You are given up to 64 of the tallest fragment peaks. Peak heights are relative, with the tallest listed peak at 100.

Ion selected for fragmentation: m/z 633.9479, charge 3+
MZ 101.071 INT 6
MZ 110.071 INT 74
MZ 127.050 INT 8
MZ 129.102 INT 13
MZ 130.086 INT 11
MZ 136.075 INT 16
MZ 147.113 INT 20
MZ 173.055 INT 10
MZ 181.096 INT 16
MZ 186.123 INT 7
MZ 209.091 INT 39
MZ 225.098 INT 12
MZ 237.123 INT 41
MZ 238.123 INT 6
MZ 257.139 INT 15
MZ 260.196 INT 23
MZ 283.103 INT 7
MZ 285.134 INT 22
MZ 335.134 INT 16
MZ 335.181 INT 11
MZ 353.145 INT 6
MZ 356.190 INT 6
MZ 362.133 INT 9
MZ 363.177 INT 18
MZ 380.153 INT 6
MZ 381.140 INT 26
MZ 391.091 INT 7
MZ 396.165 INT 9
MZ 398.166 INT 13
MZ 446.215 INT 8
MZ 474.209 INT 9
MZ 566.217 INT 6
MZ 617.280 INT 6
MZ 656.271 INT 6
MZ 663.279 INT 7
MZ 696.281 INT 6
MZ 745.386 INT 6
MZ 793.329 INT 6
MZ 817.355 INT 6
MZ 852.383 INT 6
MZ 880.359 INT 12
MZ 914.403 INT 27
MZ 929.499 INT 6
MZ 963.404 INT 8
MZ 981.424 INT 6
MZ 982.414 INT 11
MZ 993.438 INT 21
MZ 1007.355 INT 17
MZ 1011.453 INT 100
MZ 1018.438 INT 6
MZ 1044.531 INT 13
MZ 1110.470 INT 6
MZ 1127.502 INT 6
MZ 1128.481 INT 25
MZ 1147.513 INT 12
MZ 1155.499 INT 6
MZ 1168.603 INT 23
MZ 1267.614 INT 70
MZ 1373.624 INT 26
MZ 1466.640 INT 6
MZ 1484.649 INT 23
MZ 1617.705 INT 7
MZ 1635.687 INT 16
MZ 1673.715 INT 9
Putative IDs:
1. EPGDQGPAHPPGADMSHSL (prob. 0.90)
Elemental formula: C79H118N24O29S
Calculated mass: 1898.8217 Da
Bond coverage: 6 of 18
Fragment assignments: {"y(10)": 1011.453, "imm(H)": 110.071, "b(2)-H2O": 209.091, "y(9)": 914.403, "y(14)": 1373.624, "b(4)-H2O": 381.140, "y(15)-NH3": 1484.649, "y(10)-H2O": 993.438, "internal GPAH": 363.177, "internal PGDQ": 398.166, "y(17)": 1673.715, "b(7)-H2O": 663.279, "y(3)": 356.190, "b(6)-H2O": 566.217, "imm(Q)": 101.071, "y(8)": 817.355}

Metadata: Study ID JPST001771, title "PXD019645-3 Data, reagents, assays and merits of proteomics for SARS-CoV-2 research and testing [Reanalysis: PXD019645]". The sample: material: cells. The sample was digested using trypsin. The mass spectrometer was Orbitrap Fusion Lumos.